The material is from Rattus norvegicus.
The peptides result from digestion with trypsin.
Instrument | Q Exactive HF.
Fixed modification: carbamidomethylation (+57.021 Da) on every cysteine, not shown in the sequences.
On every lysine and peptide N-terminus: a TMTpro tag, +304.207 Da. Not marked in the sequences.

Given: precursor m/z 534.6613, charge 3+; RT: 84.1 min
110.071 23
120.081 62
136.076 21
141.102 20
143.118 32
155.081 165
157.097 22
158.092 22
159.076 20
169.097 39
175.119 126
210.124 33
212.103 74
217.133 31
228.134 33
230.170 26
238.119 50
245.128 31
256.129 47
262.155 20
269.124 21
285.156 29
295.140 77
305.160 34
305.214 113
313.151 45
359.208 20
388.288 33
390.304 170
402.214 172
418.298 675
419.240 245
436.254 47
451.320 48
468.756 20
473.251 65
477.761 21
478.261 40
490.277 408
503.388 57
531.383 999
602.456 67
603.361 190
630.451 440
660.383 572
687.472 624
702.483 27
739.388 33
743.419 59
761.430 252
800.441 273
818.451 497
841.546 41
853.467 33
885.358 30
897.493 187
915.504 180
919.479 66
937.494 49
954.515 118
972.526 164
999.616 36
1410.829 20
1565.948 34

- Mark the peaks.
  {"y1": 175.119, "y3": 419.240, "y3++": 210.124, "y4": 490.277, "y5": 603.361, "y6": 660.383, "y7": 761.430, "y8": 818.451, "y9": 915.504, "y10": 972.526, "b1": 418.298, "b2": 531.383, "b3": 630.451, "b4": 687.472, "b6": 841.546, "b8": 999.616, "y1-NH3": 158.092, "y2-NH3": 305.160, "y3-NH3": 402.214, "y4-NH3": 473.251, "y7-H2O": 743.419, "y8-H2O": 800.441, "y9-H2O": 897.493, "y10-H2O": 954.515, "y10-H2O++": 477.761, "a1": 390.304, "a2": 503.388, "a3": 602.456, "internal AP-CO": 141.102, "internal GP": 155.081, "internal VG": 157.097, "internal GT": 159.076, "internal AP": 169.097, "internal GPG": 212.103, "internal PF-CO": 217.133, "internal PGT-H2O": 238.119, "internal PF": 245.128, "internal PGT": 256.129, "internal GPGT": 313.151, "immonium F": 120.081, "cleaved tag": 305.214}

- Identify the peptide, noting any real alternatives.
  ILVGPGTGIAPFR
Certainty: confident, 99%

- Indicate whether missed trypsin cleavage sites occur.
  None.

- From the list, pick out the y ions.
  y1, y3, y4, y5, y6, y7, y8, y9 and y10.

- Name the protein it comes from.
  Nitric oxide synthase 1 (Nos1, P29476), residues 1245 to 1257; it is shared, with other genes numbering 2.

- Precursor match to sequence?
  The theoretical value, m/z 534.6615, yields a relative error of -0.3 ppm.